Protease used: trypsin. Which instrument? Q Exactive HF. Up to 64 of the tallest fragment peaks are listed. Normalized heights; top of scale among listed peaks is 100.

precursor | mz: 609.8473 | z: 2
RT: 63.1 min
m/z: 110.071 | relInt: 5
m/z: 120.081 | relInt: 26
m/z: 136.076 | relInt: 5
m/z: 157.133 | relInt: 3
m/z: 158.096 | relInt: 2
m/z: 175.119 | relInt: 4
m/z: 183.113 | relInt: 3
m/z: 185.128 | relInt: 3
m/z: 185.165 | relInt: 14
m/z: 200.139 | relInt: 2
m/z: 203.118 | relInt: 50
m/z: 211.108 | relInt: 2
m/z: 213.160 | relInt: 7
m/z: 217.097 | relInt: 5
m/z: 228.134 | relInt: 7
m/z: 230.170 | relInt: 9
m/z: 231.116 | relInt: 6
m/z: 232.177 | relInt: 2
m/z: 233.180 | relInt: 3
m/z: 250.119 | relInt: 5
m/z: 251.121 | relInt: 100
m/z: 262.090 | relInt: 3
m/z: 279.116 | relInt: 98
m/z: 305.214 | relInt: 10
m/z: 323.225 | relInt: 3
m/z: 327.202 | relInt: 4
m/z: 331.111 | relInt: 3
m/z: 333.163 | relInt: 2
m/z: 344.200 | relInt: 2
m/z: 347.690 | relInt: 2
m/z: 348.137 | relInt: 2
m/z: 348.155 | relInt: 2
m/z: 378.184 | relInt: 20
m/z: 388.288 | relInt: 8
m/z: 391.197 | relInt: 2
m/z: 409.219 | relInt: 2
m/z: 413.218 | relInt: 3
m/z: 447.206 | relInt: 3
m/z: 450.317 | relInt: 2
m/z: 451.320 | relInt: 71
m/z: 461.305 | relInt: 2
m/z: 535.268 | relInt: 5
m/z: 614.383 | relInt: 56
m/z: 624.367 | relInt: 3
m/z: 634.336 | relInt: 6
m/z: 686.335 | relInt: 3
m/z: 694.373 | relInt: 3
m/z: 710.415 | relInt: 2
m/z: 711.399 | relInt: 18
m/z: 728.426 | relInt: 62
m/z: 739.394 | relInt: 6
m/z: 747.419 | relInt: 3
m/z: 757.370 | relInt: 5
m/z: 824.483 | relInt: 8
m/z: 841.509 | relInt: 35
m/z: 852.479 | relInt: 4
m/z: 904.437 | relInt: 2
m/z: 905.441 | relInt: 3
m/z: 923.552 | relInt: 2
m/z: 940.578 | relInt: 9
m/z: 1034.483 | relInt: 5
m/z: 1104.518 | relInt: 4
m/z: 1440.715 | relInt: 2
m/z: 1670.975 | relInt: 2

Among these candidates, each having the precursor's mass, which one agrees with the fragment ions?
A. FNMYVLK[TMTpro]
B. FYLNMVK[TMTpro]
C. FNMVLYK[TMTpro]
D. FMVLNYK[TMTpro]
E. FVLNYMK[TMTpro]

FMVLNYK[TMTpro] (D). For the b and y ions, the match counts are 1 for A, 1 for B, 2 for C, 7 for D and 1 for E.

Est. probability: 98%
Ion assignments:
120.081: Imm-F
136.076: Imm-Y
185.165: int. VL-CO
200.139: int. LN-CO
213.160: int. VL
228.134: int. LN
231.116: int. MV
251.121: a2
279.116: b2
305.214: intact tag
327.202: int. VLN
344.200: int. MVL
378.184: b3
391.197: int. LNY
451.320: y1
614.383: y2
710.415: y3-H2O
711.399: y3-NH3
728.426: y3
824.483: y4-NH3
841.509: y4
923.552: y5-NH3
940.578: y5